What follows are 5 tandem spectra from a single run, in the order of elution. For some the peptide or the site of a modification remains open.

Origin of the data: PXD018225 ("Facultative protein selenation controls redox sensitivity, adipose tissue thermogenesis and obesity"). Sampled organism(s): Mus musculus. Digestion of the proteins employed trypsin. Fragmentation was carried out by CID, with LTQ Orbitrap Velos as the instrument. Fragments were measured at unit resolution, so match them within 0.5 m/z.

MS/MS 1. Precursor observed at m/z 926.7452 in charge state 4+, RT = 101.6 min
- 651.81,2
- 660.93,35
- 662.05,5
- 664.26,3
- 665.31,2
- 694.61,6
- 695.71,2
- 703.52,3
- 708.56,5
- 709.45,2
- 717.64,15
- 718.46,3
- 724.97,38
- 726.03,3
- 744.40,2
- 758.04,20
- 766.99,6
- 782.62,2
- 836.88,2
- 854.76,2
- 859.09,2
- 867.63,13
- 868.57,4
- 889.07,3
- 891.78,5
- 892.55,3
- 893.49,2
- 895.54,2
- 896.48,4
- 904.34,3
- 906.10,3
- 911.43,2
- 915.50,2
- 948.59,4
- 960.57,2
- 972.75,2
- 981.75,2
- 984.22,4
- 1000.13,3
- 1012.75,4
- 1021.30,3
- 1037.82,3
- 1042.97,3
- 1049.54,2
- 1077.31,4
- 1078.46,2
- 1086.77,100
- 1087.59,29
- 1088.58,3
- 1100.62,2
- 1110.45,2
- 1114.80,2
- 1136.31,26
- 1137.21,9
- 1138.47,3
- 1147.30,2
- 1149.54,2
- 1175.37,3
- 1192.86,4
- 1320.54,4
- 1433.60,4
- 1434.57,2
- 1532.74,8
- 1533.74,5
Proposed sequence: [TMT6plex]-YASIC[Nethylmaleimide]Q[Deamidated]QNGIVPIVEPEILPDGDHDLK[TMT6plex]R
Conf.: 50%
Alternative assignments: [TMT6plex]-YASIC[Nethylmaleimide]QQN[Deamidated]GIVPIVEPEILPDGDHDLK[TMT6plex]R (20%); [TMT6plex]-YASIC[Nethylmaleimide]QQ[Deamidated]NGIVPIVEPEILPDGDHDLK[TMT6plex]R (15%)
Too few site-determining ions to place the modification firmly.
Marked peaks for the leading candidate:
- 651.81,2 <none>
- 660.93,35 <b9++>
- 662.05,5 <none>
- 664.26,3 <b4>
- 665.31,2 <none>
- 694.61,6 <none>
- 695.71,2 <none>
- 703.52,3 <none>
- 708.56,5 <none>
- 709.45,2 <none>
- 717.64,15 <b10++>
- 718.46,3 <none>
- 724.97,38 <y17+++>
- 726.03,3 <none>
- 744.40,2 <none>
- 758.04,20 <y18+++>
- 766.99,6 <none>
- 782.62,2 <none>
- 836.88,2 <none>
- 854.76,2 <none>
- 859.09,2 <none>
- 867.63,13 <y13++>
- 868.57,4 <none>
- 889.07,3 <none>
- 891.78,5 <none>
- 892.55,3 <none>
- 893.49,2 <none>
- 895.54,2 <none>
- 896.48,4 <none>
- 904.34,3 <none>
- 906.10,3 <none>
- 911.43,2 <none>
- 915.50,2 <none>
- 948.59,4 <none>
- 960.57,2 <none>
- 972.75,2 <none>
- 981.75,2 <none>
- 984.22,4 <none>
- 1000.13,3 <none>
- 1012.75,4 <none>
- 1021.30,3 <none>
- 1037.82,3 <none>
- 1042.97,3 <none>
- 1049.54,2 <none>
- 1077.31,4 <none>
- 1078.46,2 <none>
- 1086.77,100 <y17++>
- 1087.59,29 <none>
- 1088.58,3 <none>
- 1100.62,2 <none>
- 1110.45,2 <none>
- 1114.80,2 <none>
- 1136.31,26 <y18++>
- 1137.21,9 <none>
- 1138.47,3 <none>
- 1147.30,2 <none>
- 1149.54,2 <b7>
- 1175.37,3 <none>
- 1192.86,4 <y19++>
- 1320.54,4 <b9>
- 1433.60,4 <b10>
- 1434.57,2 <b10 M+1>
- 1532.74,8 <b11>
- 1533.74,5 <b11 M+1>

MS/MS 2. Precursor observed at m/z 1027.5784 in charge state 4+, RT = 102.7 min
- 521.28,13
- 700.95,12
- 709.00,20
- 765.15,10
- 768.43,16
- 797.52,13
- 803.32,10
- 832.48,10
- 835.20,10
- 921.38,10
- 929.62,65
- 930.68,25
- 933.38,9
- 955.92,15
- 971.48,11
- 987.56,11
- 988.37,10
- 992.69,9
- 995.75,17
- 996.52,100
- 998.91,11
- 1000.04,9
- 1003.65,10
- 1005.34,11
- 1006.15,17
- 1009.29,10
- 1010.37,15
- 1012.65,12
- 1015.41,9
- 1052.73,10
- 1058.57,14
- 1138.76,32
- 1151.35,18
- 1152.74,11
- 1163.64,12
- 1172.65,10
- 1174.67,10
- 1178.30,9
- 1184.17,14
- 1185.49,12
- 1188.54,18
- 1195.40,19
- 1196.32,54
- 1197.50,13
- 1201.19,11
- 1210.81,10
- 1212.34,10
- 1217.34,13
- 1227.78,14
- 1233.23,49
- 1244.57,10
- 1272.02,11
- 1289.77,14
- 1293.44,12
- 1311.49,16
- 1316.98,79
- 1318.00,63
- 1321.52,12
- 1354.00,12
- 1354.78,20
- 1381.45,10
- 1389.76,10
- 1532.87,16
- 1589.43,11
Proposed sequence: [TMT6plex]-YQPC[Nethylmaleimide]SPSTQEELINK[TMT6plex]YLEATGQLPVK[TMT6plex]K[TMT6plex] as its M+1 isotope
Conf.: 99%
Matched intensity: 33%
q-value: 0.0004
Taxon: Mus musculus
Marked peaks:
- 521.28,13 <b2>
- 700.95,12 <none>
- 709.00,20 <none>
- 765.15,10 <y10++>
- 768.43,16 <none>
- 797.52,13 <none>
- 803.32,10 <none>
- 832.48,10 <y3>
- 835.20,10 <none>
- 921.38,10 <none>
- 929.62,65 <y4>
- 930.68,25 <y4 M+1>
- 933.38,9 <b5>
- 955.92,15 <none>
- 971.48,11 <none>
- 987.56,11 <none>
- 988.37,10 <none>
- 992.69,9 <none>
- 995.75,17 <none>
- 996.52,100 <none>
- 998.91,11 <none>
- 1000.04,9 <none>
- 1003.65,10 <none>
- 1005.34,11 <none>
- 1006.15,17 <none>
- 1009.29,10 <none>
- 1010.37,15 <none>
- 1012.65,12 <none>
- 1015.41,9 <none>
- 1052.73,10 <none>
- 1058.57,14 <none>
- 1138.76,32 <y14++>
- 1151.35,18 <none>
- 1152.74,11 <y6-H2O>
- 1163.64,12 <none>
- 1172.65,10 <none>
- 1174.67,10 <none>
- 1178.30,9 <none>
- 1184.17,14 <none>
- 1185.49,12 <none>
- 1188.54,18 <none>
- 1195.40,19 <y15++>
- 1196.32,54 <y25+++>
- 1197.50,13 <none>
- 1201.19,11 <none>
- 1210.81,10 <y7-NH3>
- 1212.34,10 <none>
- 1217.34,13 <none>
- 1227.78,14 <y7>
- 1233.23,49 <b16++>
- 1244.57,10 <b26+++>
- 1272.02,11 <none>
- 1289.77,14 <b17++>
- 1293.44,12 <none>
- 1311.49,16 <none>
- 1316.98,79 <none>
- 1318.00,63 <none>
- 1321.52,12 <none>
- 1354.00,12 <none>
- 1354.78,20 <none>
- 1381.45,10 <none>
- 1389.76,10 <b19++>
- 1532.87,16 <b22++>
- 1589.43,11 <b23++>

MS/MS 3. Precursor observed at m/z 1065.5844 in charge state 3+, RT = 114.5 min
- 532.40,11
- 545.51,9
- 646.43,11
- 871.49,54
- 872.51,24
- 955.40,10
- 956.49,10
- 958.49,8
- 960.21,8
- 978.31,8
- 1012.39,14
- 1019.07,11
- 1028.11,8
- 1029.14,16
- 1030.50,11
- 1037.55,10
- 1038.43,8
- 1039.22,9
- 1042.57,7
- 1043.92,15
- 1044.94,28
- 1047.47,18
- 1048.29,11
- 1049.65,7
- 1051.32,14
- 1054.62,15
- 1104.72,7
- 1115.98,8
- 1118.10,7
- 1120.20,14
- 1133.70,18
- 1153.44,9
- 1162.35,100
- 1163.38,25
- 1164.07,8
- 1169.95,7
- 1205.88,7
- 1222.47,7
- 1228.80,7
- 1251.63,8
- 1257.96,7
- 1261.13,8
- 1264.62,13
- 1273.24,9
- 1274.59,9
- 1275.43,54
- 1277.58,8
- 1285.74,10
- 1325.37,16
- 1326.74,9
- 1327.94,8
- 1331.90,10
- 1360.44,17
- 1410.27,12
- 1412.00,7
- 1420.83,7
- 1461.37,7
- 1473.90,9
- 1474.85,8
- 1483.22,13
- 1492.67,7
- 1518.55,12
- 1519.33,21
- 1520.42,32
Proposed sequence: [TMT6plex]-GEETPVIVGSALC[Nethylmaleimide]ALEQRDPELGVK[TMT6plex] as its M+1 isotope
Conf.: 90%
Matched intensity: 40%
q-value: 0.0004
Taxon: Mus musculus
Marked peaks:
- 532.40,11 <y3>
- 545.51,9 <none>
- 646.43,11 <b4>
- 871.49,54 <y6>
- 872.51,24 <y6 M+1>
- 955.40,10 <b7>
- 956.49,10 <none>
- 958.49,8 <none>
- 960.21,8 <none>
- 978.31,8 <none>
- 1012.39,14 <none>
- 1019.07,11 <none>
- 1028.11,8 <none>
- 1029.14,16 <none>
- 1030.50,11 <none>
- 1037.55,10 <none>
- 1038.43,8 <none>
- 1039.22,9 <none>
- 1042.57,7 <none>
- 1043.92,15 <none>
- 1044.94,28 <none>
- 1047.47,18 <none>
- 1048.29,11 <none>
- 1049.65,7 <none>
- 1051.32,14 <none>
- 1054.62,15 <b8>
- 1104.72,7 <b18++>
- 1115.98,8 <none>
- 1118.10,7 <none>
- 1120.20,14 <y18++>
- 1133.70,18 <none>
- 1153.44,9 <none>
- 1162.35,100 <b19++>
- 1163.38,25 <none>
- 1164.07,8 <none>
- 1169.95,7 <none>
- 1205.88,7 <none>
- 1222.47,7 <none>
- 1228.80,7 <none>
- 1251.63,8 <b11-H2O>
- 1257.96,7 <none>
- 1261.13,8 <none>
- 1264.62,13 <none>
- 1273.24,9 <none>
- 1274.59,9 <y21++>
- 1275.43,54 <b21++>
- 1277.58,8 <none>
- 1285.74,10 <none>
- 1325.37,16 <y22++>
- 1326.74,9 <none>
- 1327.94,8 <none>
- 1331.90,10 <b22++>
- 1360.44,17 <b23++>
- 1410.27,12 <none>
- 1412.00,7 <none>
- 1420.83,7 <none>
- 1461.37,7 <none>
- 1473.90,9 <none>
- 1474.85,8 <none>
- 1483.22,13 <none>
- 1492.67,7 <none>
- 1518.55,12 <none>
- 1519.33,21 <none>
- 1520.42,32 <none>

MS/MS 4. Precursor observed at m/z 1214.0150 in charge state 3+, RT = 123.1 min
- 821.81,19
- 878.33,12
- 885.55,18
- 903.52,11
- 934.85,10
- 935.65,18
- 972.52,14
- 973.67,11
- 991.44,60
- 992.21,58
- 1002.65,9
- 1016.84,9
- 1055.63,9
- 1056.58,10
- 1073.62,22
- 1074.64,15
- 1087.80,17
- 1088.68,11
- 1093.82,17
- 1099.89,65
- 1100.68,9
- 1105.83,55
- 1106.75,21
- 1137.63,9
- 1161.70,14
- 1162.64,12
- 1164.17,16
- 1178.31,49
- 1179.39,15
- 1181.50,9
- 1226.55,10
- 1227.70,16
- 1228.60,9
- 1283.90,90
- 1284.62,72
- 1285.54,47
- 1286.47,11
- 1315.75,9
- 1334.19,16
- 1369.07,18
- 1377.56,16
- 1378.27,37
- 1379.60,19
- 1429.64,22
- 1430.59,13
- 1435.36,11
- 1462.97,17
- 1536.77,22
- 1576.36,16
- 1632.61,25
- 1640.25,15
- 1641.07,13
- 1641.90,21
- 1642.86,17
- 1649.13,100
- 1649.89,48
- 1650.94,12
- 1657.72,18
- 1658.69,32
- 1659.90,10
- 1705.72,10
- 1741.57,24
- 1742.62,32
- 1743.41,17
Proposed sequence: [TMT6plex]-LPQFGISTPGSDLDINIK[TMT6plex]GPQVC[Nethylmaleimide]GELK[TMT6plex] as its M+1 isotope
Conf.: 95%
Matched intensity: 55%
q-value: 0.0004
Taxon: Mus musculus
Marked peaks:
- 821.81,19 <none>
- 878.33,12 <none>
- 885.55,18 <b6>
- 903.52,11 <y5>
- 934.85,10 <none>
- 935.65,18 <none>
- 972.52,14 <b7>
- 973.67,11 <b7 M+1>
- 991.44,60 <y13++>
- 992.21,58 <none>
- 1002.65,9 <y6>
- 1016.84,9 <none>
- 1055.63,9 <none>
- 1056.58,10 <b8-NH3>
- 1073.62,22 <b8>
- 1074.64,15 <b8 M+1>
- 1087.80,17 <none>
- 1088.68,11 <none>
- 1093.82,17 <none>
- 1099.89,65 <y26+++>
- 1100.68,9 <none>
- 1105.83,55 <y15++>
- 1106.75,21 <none>
- 1137.63,9 <none>
- 1161.70,14 <none>
- 1162.64,12 <none>
- 1164.17,16 <none>
- 1178.31,49 <b18++>
- 1179.39,15 <none>
- 1181.50,9 <none>
- 1226.55,10 <none>
- 1227.70,16 <b10 or y8>
- 1228.60,9 <none>
- 1283.90,90 <y19++>
- 1284.62,72 <y9>
- 1285.54,47 <y9 M+1>
- 1286.47,11 <none>
- 1315.75,9 <none>
- 1334.19,16 <y20++>
- 1369.07,18 <none>
- 1377.56,16 <none>
- 1378.27,37 <none>
- 1379.60,19 <none>
- 1429.64,22 <b12>
- 1430.59,13 <b12 M+1>
- 1435.36,11 <none>
- 1462.97,17 <y23++>
- 1536.77,22 <y24++>
- 1576.36,16 <none>
- 1632.61,25 <b26++>
- 1640.25,15 <none>
- 1641.07,13 <none>
- 1641.90,21 <y10>
- 1642.86,17 <y10 M+1>
- 1649.13,100 <y26++>
- 1649.89,48 <none>
- 1650.94,12 <none>
- 1657.72,18 <none>
- 1658.69,32 <none>
- 1659.90,10 <none>
- 1705.72,10 <none>
- 1741.57,24 <none>
- 1742.62,32 <none>
- 1743.41,17 <none>

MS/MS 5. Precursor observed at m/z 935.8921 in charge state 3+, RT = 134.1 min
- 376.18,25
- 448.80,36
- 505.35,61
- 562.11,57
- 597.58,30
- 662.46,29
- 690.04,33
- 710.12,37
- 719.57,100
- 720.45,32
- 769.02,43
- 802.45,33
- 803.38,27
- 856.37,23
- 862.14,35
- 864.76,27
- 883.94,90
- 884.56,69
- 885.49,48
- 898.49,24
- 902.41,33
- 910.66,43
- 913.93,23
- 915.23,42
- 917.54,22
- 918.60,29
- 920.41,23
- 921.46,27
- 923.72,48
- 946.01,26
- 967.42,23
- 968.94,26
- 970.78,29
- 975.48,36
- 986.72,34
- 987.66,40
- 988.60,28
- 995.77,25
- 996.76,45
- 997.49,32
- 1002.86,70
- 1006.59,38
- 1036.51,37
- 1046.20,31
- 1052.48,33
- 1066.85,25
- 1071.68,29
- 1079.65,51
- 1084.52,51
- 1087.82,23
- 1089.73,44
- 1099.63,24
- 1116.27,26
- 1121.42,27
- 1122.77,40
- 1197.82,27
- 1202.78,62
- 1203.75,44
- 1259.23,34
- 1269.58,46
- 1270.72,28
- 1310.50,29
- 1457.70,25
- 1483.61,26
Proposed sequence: [TMT6plex]-K[TMT6plex]PLVIIAEDVD[Dehydrated]GEALSTLVLNR
Conf.: 45%
Alternative assignments: [TMT6plex]-K[TMT6plex]PLVIIAEDVDGE[Dehydrated]ALSTLVLNR (40%)
Too few site-determining ions to place the modification firmly.
Taxon: Mus musculus
Marked peaks for the leading candidate:
- 376.18,25 <none>
- 448.80,36 <b4++>
- 505.35,61 <b5++>
- 562.11,57 <b6++>
- 597.58,30 <b7++>
- 662.46,29 <none>
- 690.04,33 <none>
- 710.12,37 <none>
- 719.57,100 <b9++>
- 720.45,32 <none>
- 769.02,43 <b10++>
- 802.45,33 <y7>
- 803.38,27 <none>
- 856.37,23 <none>
- 862.14,35 <none>
- 864.76,27 <none>
- 883.94,90 <none>
- 884.56,69 <none>
- 885.49,48 <none>
- 898.49,24 <y8-NH3>
- 902.41,33 <none>
- 910.66,43 <b13++>
- 913.93,23 <none>
- 915.23,42 <none>
- 917.54,22 <none>
- 918.60,29 <none>
- 920.41,23 <none>
- 921.46,27 <none>
- 923.72,48 <none>
- 946.01,26 <b14++>
- 967.42,23 <none>
- 968.94,26 <none>
- 970.78,29 <none>
- 975.48,36 <none>
- 986.72,34 <y9>
- 987.66,40 <none>
- 988.60,28 <none>
- 995.77,25 <none>
- 996.76,45 <none>
- 997.49,32 <none>
- 1002.86,70 <b15++>
- 1006.59,38 <none>
- 1036.51,37 <none>
- 1046.20,31 <b16++>
- 1052.48,33 <none>
- 1066.85,25 <none>
- 1071.68,29 <none>
- 1079.65,51 <none>
- 1084.52,51 <none>
- 1087.82,23 <b17-H2O++>
- 1089.73,44 <none>
- 1099.63,24 <none>
- 1116.27,26 <none>
- 1121.42,27 <none>
- 1122.77,40 <b6>
- 1197.82,27 <none>
- 1202.78,62 <b19++>
- 1203.75,44 <none>
- 1259.23,34 <b20++>
- 1269.58,46 <y12>
- 1270.72,28 <y12 M+1>
- 1310.50,29 <none>
- 1457.70,25 <none>
- 1483.61,26 <y14>